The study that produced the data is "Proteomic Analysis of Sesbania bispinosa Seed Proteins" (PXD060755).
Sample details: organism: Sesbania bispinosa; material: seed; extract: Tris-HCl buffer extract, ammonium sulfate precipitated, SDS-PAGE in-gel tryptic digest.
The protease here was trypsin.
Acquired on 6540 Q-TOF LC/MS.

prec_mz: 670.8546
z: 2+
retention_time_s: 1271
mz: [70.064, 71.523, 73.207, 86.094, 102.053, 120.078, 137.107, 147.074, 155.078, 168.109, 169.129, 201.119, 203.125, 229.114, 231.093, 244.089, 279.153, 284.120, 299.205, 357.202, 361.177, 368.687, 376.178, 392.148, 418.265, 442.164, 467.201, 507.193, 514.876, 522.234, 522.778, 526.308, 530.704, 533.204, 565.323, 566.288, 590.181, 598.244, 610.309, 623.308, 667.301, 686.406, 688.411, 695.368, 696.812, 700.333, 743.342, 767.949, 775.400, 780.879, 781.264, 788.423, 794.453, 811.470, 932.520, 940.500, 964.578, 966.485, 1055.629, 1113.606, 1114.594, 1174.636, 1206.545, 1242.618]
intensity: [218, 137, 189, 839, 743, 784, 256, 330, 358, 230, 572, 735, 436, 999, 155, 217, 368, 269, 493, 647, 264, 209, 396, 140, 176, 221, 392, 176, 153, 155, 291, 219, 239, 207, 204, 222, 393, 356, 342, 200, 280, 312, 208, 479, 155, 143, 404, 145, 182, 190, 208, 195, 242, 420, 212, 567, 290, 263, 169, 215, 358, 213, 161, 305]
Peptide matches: {"VEATEVFFAVTK": 0.90}
Theoretical neutral mass: 1339.7024 Da
Bonds covered: 5 of 11
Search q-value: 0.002
Order taken from the database: V1-E2, A3-T4, V6-F7, A9-K12
Identified fragments:
| m/z | ion |
|---|---|
| 102.05 | imm. E |
| 120.08 | imm. F |
| 201.12 | a_2 |
| 229.11 | b_2 |
| 418.27 | y_4 |
| 565.32 | y_5 |
| 695.37 | y_6-NH3 |
| 794.45 | y_7-NH3 |
| 811.47 | y_7 |
| 940.50 | y_8 |